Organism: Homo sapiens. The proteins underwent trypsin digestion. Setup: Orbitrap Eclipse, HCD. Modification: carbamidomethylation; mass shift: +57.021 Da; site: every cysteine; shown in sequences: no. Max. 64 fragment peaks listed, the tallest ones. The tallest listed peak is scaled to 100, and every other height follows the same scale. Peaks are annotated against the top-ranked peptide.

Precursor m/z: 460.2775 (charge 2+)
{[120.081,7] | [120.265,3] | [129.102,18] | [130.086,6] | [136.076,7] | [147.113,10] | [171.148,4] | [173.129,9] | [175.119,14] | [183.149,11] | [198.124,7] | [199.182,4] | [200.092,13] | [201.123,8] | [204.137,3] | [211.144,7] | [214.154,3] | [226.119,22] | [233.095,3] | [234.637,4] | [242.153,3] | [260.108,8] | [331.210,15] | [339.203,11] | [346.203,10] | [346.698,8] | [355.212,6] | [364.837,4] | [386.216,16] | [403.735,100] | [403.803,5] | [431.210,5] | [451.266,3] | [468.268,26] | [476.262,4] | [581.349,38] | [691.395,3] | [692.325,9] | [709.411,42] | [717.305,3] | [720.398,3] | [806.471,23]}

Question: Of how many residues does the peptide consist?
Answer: Residues: 8.

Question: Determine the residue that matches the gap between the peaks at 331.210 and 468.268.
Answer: Gap 137.058: histidine (H), residue mass 137.059.

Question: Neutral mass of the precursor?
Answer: 918.540 Da, from (m/z − 1.00728) × 2.

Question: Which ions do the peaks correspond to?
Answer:
y1: 175.119
y3: 331.210
y4: 468.268
y4(2+): 234.637
y5: 581.349
y6: 709.411
y6(2+): 355.212
y7: 806.471
y7(2+): 403.735
b2: 211.144
b3: 339.203
y6-NH3(2+): 346.698
a2: 183.149
int(PQ-CO): 198.124
int(QL-CO): 214.154
int(PQ): 226.119
int(QL): 242.153
int(PQLH): 476.262

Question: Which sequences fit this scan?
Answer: LPQLHGVR
Assignment confidence: 99%
Alternative assignments: none

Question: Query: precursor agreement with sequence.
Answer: Theoretical m/z 460.2772; mass error +0.6 ppm.